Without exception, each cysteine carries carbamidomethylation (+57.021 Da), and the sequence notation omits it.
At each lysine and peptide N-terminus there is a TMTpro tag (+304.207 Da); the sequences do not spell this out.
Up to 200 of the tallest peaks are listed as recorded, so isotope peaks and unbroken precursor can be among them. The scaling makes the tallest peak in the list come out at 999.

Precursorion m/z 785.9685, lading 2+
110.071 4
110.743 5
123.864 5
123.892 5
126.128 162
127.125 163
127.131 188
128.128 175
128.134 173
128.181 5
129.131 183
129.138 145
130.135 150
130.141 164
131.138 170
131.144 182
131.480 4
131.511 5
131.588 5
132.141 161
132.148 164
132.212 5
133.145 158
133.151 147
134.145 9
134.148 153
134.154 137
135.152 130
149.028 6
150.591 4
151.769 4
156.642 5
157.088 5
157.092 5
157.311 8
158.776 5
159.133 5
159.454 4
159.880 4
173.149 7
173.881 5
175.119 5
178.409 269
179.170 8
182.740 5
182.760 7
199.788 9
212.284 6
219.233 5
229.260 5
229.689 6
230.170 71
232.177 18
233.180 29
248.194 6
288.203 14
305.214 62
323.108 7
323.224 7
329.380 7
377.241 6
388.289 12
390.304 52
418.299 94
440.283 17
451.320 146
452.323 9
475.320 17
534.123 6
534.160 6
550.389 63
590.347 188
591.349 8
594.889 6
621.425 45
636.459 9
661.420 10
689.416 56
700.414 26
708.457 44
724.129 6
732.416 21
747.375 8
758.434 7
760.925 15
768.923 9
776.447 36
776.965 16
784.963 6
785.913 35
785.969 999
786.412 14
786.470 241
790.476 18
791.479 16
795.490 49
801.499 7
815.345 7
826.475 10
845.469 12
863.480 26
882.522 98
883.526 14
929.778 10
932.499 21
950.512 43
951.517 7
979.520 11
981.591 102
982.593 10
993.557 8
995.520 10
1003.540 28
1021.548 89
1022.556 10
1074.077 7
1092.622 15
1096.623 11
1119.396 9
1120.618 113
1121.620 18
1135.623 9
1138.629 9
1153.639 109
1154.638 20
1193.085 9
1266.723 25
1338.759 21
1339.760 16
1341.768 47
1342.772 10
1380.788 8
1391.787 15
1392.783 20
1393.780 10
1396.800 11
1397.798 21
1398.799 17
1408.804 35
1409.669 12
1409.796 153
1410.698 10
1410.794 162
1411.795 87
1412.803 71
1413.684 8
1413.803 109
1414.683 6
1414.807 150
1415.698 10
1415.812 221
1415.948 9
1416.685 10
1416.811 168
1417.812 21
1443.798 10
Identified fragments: 126.128 reporter, 127.125 reporter, 127.131 reporter, 128.128 reporter, 128.134 reporter, 129.131 reporter, 129.138 reporter, 130.135 reporter, 130.141 reporter, 131.138 reporter, 131.144 reporter, 132.141 reporter, 132.148 reporter, 133.145 reporter, 133.151 reporter, 134.145 reporter, 134.148 reporter, 134.154 reporter, 135.152 reporter, 305.214 intact tag, 390.304 a1, 418.299 b1, 451.320 y1, 452.323 y1 13C, 475.320 b2, 550.389 y2, 590.347 b3, 591.349 b3 13C, 621.425 y3, 661.420 a4, 689.416 b4, 708.457 y4, 758.434 b5-H2O, 776.447 b5, 776.965 p-H2O++, 785.969 p++, 786.470 p++ 13C, 795.490 y5, 845.469 b6-H2O, 863.480 b6, 882.522 y6, 883.526 y6 13C, 932.499 b7-H2O, 950.512 b7, 951.517 b7 13C, 981.591 y7, 982.593 y7 13C, 993.557 a8, 1003.540 b8-H2O, 1021.548 b8, 1022.556 b8 13C, 1092.622 a9, 1096.623 y8, 1120.618 b9, 1121.620 b9 13C, 1135.623 y9-H2O, 1153.639 y9, 1154.638 y9 13C
First choice: IGDVSSSAVK, firm, 99%
Molecular formula: C56[13C]14H121N13[15N]4O22; Theoretical neutral mass: 1569.9223 Da; Precursor mass error: +0.1 ppm; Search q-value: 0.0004; Species: Homo sapiens; Observed mass: 1569.922 Da; Order not fixed by the main ion series: none

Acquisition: The sample was prepared from Homo sapiens. Sample details: strain: HCT116; material: cell lysate; extract: soluble fraction after 48-58 °C heat gradient; multiplexed treatments: water control, O-acetyl-ADP-ribose, ADP-ribose, nicotinamide, NAD, AMP (1 mM each). The digestion used trypsin. Note that the data were acquired on Orbitrap Fusion Lumos with HCD fragmentation.